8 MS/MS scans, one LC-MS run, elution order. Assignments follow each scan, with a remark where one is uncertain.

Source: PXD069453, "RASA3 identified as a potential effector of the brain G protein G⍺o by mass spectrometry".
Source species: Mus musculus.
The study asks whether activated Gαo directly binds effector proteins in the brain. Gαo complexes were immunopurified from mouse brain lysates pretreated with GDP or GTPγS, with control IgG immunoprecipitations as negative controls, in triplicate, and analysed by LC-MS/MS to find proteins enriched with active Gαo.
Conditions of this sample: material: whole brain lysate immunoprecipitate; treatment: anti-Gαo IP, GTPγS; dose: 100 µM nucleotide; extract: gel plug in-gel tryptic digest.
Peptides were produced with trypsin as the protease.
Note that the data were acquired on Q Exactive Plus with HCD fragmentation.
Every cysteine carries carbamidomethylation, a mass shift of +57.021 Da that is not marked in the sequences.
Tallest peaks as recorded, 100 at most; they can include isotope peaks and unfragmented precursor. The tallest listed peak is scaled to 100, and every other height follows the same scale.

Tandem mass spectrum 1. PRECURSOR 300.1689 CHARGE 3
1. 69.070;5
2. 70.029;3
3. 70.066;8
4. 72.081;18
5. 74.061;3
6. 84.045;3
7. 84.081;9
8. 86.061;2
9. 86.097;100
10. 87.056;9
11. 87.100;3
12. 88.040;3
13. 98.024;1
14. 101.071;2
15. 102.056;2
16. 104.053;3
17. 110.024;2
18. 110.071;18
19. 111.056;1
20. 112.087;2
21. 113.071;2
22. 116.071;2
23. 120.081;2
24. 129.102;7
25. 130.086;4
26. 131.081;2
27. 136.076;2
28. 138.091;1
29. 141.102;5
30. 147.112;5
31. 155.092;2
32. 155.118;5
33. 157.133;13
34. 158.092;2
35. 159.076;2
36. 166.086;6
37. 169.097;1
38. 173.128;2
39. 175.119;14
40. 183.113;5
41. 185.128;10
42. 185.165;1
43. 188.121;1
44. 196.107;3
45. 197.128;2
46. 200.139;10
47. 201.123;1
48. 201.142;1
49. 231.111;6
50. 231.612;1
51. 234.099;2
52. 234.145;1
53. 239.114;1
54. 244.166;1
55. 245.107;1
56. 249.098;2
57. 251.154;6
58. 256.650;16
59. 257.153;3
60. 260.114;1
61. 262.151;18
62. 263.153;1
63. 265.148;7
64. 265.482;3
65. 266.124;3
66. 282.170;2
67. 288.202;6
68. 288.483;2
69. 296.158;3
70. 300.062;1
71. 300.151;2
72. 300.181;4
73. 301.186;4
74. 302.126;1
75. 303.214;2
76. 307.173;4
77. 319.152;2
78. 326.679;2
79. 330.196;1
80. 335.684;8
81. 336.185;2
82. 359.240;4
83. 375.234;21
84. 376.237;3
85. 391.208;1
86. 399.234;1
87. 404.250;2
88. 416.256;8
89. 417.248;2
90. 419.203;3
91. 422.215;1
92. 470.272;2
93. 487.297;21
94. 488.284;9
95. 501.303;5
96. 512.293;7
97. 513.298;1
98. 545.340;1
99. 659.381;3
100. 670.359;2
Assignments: 175.12 (y1 +R) | 262.15 (y2 +S) | 375.23 (y3 +L) | 188.12 (y3^2) | 512.29 (y4 +H) | 256.65 (y4^2) | 307.17 (y5^2 +T) | 670.36 (y6 +G) | 335.68 (y6^2) | 158.09 (y1-17) | 326.68 (y6-18^2) | 87.06 (a1) | 200.14 (a2) | 131.08 (int(GT-28)) | 159.08 (int(GT)) | 173.13 (int(LS-28)) | 183.11 (int(LS-18)) | 201.12 (int(LS)) | 239.11 (int(TH)) | 74.06 (T immonium) | 86.10 (L/I immonium) | 110.07 (H immonium) | 112.09 (R-17 immonium) | 87.10 (L/I immonium 13C) | 201.14 (a2 13C) | 257.15 (y4^2 13C) | 263.15 (y2 13C) | 336.19 (y6^2 13C) | 376.24 (y3 13C) | 513.30 (y4 13C)
Top candidate: NLGTHLSR at M+1, probability 0.99

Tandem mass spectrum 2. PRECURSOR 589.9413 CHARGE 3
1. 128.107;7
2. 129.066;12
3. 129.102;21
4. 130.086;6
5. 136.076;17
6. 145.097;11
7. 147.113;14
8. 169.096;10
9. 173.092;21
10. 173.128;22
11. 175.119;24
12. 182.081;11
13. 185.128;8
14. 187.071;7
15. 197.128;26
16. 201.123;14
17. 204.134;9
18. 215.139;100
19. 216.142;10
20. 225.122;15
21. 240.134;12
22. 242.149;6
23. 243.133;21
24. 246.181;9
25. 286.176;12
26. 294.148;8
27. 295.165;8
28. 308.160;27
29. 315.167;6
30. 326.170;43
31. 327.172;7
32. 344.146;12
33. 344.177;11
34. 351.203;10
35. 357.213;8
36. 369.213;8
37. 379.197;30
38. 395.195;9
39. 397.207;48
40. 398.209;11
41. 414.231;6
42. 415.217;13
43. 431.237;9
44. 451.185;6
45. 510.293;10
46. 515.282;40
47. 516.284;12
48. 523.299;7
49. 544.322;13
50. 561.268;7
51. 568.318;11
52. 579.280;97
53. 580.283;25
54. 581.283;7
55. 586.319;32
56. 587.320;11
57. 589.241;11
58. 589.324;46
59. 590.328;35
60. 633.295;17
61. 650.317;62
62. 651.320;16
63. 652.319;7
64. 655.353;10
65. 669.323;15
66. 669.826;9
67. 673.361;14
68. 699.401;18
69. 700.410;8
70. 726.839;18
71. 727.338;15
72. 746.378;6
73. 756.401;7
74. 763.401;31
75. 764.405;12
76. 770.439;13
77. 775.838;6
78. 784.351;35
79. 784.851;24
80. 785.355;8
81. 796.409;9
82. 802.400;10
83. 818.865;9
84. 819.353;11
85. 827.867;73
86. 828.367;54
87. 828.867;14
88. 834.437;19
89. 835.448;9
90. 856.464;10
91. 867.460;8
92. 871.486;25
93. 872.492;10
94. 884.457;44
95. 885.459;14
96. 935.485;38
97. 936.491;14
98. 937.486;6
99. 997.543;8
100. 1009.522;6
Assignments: 175.12 (y1 +R) | 431.24 (y3 +QQ) | 544.32 (y4 +I) | 673.36 (y5 +E) | 669.32 (y11^2) | 726.84 (y12^2 +D) | 784.35 (y13^2 +D) | 827.87 (y14^2 +S) | 201.12 (b2 +LS) | 655.35 (y5-18) | 775.84 (y13-17^2) | 818.87 (y14-18^2) | 819.35 (y14-17^2) | 173.13 (a2) | 669.83 (y11^2 13C) | 727.34 (y12^2 13C) | 784.85 (y13^2 13C) | 785.36 (y13^2 13C2) | 828.37 (y14^2 13C) | 828.87 (y14^2 13C2)
Top candidate: LSDDNTIGQEEIQQR with a sodium ion in place of a proton (+21.982 Da) (unlocalised), probability 0.90

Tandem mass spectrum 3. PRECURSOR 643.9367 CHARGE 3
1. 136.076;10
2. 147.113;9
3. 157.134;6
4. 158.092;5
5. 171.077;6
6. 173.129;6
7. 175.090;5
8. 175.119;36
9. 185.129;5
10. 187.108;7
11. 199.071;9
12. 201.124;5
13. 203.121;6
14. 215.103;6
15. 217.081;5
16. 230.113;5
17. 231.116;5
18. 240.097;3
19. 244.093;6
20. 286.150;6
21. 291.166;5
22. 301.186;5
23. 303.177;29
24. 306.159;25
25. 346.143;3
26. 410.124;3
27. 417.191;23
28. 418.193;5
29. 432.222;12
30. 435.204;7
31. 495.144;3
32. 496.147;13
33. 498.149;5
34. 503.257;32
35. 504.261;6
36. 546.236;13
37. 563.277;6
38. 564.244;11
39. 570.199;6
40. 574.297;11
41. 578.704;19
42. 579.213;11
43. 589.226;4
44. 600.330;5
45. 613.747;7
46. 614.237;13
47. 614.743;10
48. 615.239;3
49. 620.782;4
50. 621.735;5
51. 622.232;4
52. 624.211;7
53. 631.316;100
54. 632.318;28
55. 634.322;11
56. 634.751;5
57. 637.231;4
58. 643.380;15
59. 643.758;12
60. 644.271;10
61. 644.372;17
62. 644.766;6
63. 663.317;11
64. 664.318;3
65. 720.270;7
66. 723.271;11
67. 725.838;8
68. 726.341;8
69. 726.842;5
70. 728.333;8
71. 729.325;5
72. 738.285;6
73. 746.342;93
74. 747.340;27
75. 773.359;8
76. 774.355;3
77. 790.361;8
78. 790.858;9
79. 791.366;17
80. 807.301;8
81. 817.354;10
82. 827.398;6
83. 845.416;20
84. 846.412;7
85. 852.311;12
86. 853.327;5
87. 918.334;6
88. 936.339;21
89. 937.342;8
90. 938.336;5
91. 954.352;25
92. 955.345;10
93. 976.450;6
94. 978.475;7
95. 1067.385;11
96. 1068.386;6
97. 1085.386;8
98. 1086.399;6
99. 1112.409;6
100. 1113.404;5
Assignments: 175.12 (y1 +R) | 303.18 (y2 +Q) | 432.22 (y3 +E) | 503.26 (y4 +A) | 574.30 (y5 +A) | 631.32 (y6 +G) | 746.34 (y7 +N[Deamidated]) | 845.42 (y8 +V) | 976.45 (y9 +M) | 637.23 (b6) | 738.29 (b7 +T) | 954.35 (b9 +SE) | 1085.39 (b10 +M) | 158.09 (y1-17) | 286.15 (y2-17) | 728.33 (y7-18) | 827.40 (y8-18) | 720.27 (b7-18) | 807.30 (b8-18) | 936.34 (b9-18) | 1067.39 (b10-18) | 175.09 (a2) | 187.11 (int(VN[Deamidated]-28)) | 199.07 (int(SE-18)) | 203.12 (int(MV-28)) | 215.10 (int(VN[Deamidated])) | 217.08 (int(SE)) | 230.11 (int(AGT)) | 231.12 (int(MV)) | 244.09 (int(N[Deamidated]GA)) | 346.14 (int(MVN[Deamidated])) | 504.26 (y4 13C) | 632.32 (y6 13C) | 747.34 (y7 13C) | 846.41 (y8 13C) | 937.34 (b9-18 13C) | 1068.39 (b10-18 13C)
Top candidate: MAGTM[Oxidation]ETSEMVN[Deamidated]GAAEQR, probability 0.60; M[Oxidation]AGTMETSEMVN[Deamidated]GAAEQR, probability 0.40

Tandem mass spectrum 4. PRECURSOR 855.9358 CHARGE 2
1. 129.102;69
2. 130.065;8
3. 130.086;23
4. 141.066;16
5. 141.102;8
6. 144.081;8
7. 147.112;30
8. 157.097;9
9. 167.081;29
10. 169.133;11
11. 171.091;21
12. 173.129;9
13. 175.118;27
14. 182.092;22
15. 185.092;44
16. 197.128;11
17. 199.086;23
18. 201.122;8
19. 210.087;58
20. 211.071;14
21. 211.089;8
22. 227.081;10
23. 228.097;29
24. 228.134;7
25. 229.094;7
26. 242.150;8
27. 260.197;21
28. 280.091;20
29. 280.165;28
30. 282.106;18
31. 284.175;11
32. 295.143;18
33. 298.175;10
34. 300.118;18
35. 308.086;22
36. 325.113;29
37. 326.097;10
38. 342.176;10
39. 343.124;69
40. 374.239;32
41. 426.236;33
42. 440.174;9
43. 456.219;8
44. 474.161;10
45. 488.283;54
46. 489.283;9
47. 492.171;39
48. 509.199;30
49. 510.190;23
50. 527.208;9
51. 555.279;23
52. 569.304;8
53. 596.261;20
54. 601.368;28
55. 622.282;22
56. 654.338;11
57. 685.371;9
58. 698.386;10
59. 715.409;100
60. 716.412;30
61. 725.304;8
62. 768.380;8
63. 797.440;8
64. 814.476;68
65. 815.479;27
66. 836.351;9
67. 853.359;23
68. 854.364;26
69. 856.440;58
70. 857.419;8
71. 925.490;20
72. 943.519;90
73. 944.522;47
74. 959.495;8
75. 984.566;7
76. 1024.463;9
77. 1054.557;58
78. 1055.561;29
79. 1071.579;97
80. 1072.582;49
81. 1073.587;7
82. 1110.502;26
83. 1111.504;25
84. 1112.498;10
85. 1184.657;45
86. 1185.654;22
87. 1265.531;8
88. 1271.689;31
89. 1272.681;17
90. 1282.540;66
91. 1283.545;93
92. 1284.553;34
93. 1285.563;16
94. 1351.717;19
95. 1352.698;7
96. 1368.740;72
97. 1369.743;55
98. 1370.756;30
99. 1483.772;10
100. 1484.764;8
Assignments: 147.11 (y1 +K) | 260.20 (y2 +I) | 374.24 (y3 +N) | 488.28 (y4 +N) | 601.37 (y5 +L) | 715.41 (y6 +N) | 814.48 (y7 +V) | 943.52 (y8 +E) | 1071.58 (y9 +Q) | 1184.66 (y10 +L) | 1271.69 (y11 +S) | 1368.74 (y12 +P) | 1483.77 (y13 +D) | 228.10 (b2 +[Acetyl]-AN) | 343.12 (b3 +D) | 440.17 (b4 +P) | 527.21 (b5 +S) | 1110.50 (b10) | 129.10 (y1-18) | 130.09 (y1-17) | 698.39 (y6-17) | 1054.56 (y9-17) | 1351.72 (y12-17) | 210.09 (b2-18) | 211.07 (b2-17) | 325.11 (b3-18) | 326.10 (b3-17) | 509.20 (b5-18) | 622.28 (b6-18) | 157.10 (int(PS-28)) | 167.08 (int(PS-18)) | 173.13 (int(SL-28)) | 185.09 (int(PS)) | 201.12 (int(SL)) | 228.13 (int(NL)) | 229.09 (int(NN)) | 242.15 (int(LQ)) | 280.17 (int(PSL-18)) | 282.11 (int(DPS-18)) | 298.18 (int(PSL)) | 300.12 (int(DPS)) | 342.18 (int(NLN)) | 426.24 (int(PSLQ)) | 456.22 (int(NLNN)) | 555.28 (int(PSLQE)) | 211.09 (b2-18 13C) | 489.28 (y4 13C) | 716.41 (y6 13C) | 815.48 (y7 13C) | 944.52 (y8 13C) | 1055.56 (y9-17 13C) | 1072.58 (y9 13C) | 1073.59 (y9 13C2) | 1111.50 (b10 13C) | 1112.50 (b10 13C2) | 1185.65 (y10 13C) | 1272.68 (y11 13C) | 1369.74 (y12 13C) | 1370.76 (y12 13C2) | 1484.76 (y13 13C)
Top candidate: [Acetyl]-ANDPSLQEVNLNNIK, probability 0.35

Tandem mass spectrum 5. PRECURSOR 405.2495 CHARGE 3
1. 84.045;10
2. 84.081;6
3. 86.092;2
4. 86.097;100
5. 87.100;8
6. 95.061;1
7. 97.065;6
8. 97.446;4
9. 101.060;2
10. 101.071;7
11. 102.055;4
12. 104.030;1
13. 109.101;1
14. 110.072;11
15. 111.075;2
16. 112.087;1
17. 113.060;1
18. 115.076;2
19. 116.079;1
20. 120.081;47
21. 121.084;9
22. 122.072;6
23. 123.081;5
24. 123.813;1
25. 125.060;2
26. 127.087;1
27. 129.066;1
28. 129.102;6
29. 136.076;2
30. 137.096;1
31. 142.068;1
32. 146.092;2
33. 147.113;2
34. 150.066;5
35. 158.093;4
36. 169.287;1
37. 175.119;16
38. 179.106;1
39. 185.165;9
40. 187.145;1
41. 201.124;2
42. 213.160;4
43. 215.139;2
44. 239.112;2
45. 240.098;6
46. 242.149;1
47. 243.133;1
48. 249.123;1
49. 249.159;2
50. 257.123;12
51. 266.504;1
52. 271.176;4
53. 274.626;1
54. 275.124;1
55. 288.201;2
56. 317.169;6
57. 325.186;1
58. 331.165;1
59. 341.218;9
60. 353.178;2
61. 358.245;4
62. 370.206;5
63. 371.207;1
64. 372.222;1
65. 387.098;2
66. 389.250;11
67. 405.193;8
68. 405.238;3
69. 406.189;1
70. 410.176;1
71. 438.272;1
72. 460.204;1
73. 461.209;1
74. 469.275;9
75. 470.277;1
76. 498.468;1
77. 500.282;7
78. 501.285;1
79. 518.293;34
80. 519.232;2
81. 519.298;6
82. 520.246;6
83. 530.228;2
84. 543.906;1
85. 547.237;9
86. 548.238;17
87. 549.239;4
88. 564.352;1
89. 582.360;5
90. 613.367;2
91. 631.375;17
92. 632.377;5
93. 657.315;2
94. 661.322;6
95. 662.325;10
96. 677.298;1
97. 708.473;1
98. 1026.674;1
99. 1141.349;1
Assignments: 175.12 (y1 +R) | 288.20 (y2 +L) | 389.25 (y3 +T) | 518.29 (y4 +E) | 631.38 (y5 +L) | 213.16 (b2 +VI) | 341.22 (b3 +Q) | 469.28 (b4 +Q) | 582.36 (b5 +I) | 158.09 (y1-17) | 271.18 (y2-17) | 372.22 (y3-17) | 500.28 (y4-18) | 613.37 (y5-18) | 564.35 (b5-18) | 185.17 (a2) | 187.15 (int(TL-28)) | 215.14 (int(TL)) | 242.15 (int(IQ)) | 243.13 (int(LE)) | 257.12 (int(QQ)) | 370.21 (int(IQQ)) | 84.05 (E-18 immonium) | 86.10 (L/I immonium) | 101.07 (Q immonium) | 102.06 (E immonium) | 112.09 (R-17 immonium) | 87.10 (L/I immonium 13C) | 371.21 (int(IQQ) 13C) | 470.28 (b4 13C) | 501.29 (y4-18 13C) | 519.30 (y4 13C) | 632.38 (y5 13C)
Top candidate: VIQQILETLR at M+1, probability 0.99

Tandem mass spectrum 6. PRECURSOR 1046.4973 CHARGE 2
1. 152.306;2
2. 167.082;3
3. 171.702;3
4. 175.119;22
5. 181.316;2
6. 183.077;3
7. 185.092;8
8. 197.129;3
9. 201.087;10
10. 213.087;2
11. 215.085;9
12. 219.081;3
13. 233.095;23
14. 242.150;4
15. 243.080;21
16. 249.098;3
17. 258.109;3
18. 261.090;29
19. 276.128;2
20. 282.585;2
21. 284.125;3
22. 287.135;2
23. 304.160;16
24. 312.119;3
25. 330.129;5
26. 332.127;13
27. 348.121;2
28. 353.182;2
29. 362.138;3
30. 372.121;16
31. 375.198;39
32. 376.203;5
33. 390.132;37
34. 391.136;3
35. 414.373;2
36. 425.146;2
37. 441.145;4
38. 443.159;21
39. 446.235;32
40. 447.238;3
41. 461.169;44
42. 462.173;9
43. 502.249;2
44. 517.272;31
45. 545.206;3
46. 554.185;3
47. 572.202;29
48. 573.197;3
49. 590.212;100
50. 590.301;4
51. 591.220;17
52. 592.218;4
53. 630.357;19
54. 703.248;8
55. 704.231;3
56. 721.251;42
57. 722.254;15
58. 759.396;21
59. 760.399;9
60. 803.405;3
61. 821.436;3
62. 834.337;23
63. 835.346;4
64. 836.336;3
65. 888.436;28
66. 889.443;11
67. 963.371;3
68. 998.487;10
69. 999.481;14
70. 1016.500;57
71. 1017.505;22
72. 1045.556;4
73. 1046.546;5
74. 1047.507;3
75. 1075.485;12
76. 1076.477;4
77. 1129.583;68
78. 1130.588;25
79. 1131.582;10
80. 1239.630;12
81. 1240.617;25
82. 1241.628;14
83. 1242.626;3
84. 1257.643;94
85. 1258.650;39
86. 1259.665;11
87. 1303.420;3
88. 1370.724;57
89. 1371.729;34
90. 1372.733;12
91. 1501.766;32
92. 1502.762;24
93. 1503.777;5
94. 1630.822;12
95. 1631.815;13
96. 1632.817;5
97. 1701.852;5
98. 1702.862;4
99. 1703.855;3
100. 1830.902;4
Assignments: 175.12 (y1 +R) | 1630.82 (y15) | 1701.85 (y16 +A) | 1830.90 (y17 +E) | 261.09 (b2 +EM) | 390.13 (b3 +E) | 461.17 (b4 +A) | 888.44 (b8) | 243.08 (b2-18) | 372.12 (b3-18) | 443.16 (b4-18) | 233.10 (a2) | 362.14 (a3) | 332.13 (int(MEA)) | 391.14 (b3 13C) | 462.17 (b4 13C) | 889.44 (b8 13C) | 1631.82 (y15 13C) | 1632.82 (y15 13C2) | 1702.86 (y16 13C) | 1703.86 (y16 13C2)
Top candidate: EMEAALSRSPETFPTPDGR at M+1, probability 0.55

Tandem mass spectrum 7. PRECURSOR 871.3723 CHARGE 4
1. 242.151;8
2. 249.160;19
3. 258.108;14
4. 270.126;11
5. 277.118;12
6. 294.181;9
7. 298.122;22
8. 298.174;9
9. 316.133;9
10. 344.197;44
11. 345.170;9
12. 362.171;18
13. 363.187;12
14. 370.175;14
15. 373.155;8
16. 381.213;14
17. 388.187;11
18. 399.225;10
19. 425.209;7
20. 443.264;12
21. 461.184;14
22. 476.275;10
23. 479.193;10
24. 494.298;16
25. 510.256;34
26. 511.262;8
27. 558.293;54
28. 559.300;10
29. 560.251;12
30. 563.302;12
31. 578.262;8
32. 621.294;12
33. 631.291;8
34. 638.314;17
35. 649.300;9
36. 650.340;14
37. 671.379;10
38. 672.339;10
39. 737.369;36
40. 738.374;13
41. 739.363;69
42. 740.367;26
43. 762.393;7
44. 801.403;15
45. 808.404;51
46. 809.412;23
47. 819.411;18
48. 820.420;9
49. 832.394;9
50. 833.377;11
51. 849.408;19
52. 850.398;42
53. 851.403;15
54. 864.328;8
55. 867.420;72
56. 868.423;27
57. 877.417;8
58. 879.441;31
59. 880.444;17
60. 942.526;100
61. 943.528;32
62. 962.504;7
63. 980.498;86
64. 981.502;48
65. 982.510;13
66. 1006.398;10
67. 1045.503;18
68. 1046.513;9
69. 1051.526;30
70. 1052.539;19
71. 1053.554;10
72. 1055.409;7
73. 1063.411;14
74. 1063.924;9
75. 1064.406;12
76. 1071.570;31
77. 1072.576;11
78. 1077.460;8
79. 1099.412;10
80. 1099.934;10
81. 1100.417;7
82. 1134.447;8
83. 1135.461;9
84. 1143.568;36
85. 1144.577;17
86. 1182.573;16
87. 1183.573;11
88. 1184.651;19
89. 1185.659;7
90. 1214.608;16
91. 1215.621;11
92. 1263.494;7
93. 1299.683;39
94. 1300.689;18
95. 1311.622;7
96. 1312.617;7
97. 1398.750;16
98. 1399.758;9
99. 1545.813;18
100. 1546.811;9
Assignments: no assignments
Top candidate: no peptide assigned

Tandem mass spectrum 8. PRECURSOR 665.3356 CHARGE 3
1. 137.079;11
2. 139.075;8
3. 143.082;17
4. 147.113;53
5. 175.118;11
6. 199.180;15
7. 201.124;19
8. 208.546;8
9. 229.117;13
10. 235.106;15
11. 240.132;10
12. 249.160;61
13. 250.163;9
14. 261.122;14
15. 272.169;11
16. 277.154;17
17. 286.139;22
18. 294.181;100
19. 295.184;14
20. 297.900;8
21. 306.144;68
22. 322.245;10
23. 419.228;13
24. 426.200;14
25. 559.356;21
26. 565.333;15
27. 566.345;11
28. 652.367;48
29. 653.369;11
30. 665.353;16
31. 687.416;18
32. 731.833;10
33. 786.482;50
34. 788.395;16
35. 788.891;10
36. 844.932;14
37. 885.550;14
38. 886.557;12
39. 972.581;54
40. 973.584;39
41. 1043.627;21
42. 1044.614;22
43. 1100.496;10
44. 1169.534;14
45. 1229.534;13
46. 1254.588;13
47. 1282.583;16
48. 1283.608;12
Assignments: 147.11 (y1 +K) | 294.18 (y2 +F) | 565.33 (y5 +SAI) | 652.37 (y6 +S) | 788.40 (y14^2) | 844.93 (y15^2 +L) | 143.08 (b2 +AA) | 306.14 (b3 +Y) | 419.23 (b4 +L) | 1100.50 (b10) | 1229.53 (b11 +E) | 277.15 (y2-17) | 201.12 (int(SL)) | 235.11 (int(AY)) | 295.18 (y2 13C) | 653.37 (y6 13C) | 788.89 (y14^2 13C)
Top candidate: AAYLLGCSLEELSSAIFK, carrying a sodium ion in place of a proton (+21.982 Da) at an undetermined site, probability 0.90